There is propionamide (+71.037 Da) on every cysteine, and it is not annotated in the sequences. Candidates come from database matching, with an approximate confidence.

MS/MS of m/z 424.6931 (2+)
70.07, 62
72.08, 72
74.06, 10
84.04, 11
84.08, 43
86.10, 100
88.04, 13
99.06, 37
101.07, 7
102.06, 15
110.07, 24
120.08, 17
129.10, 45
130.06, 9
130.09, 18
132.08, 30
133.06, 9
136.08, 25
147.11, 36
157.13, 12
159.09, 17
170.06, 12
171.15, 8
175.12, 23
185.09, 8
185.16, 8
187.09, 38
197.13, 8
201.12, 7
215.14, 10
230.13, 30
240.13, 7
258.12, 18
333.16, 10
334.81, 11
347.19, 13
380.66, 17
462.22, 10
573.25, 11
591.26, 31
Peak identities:
- y1-H2O, 129.10
- K-NH3 immonium, 84.08
- y1, 147.11
- y5, 591.26
- a2, 230.13
- b2, 258.12
- y1-NH3, 130.09
- y6-NH3++, 380.66
- W immonium, 159.09
- E immonium, 102.06
- y3, 347.19
- D immonium, 88.04
- y5-H2O, 573.25
- E-H2O immonium, 84.04
- y4, 462.22
ID: AWEDAEK (confident)
Molecular formula: C37H53N9O14
Calculated monoisotopic mass: 847.3712 Da
Mass error: +0.5 ppm
Species: Homo sapiens
Precursor neutral mass: 847.372 Da
Residues the ladder does not order: A1-W2, A5-E6

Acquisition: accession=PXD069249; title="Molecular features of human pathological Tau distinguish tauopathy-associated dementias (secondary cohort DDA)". The origin of the sample is Homo sapiens. The peptides result from digestion with trypsin. Fragmentation was carried out by HCD, with Q Exactive HF as the instrument.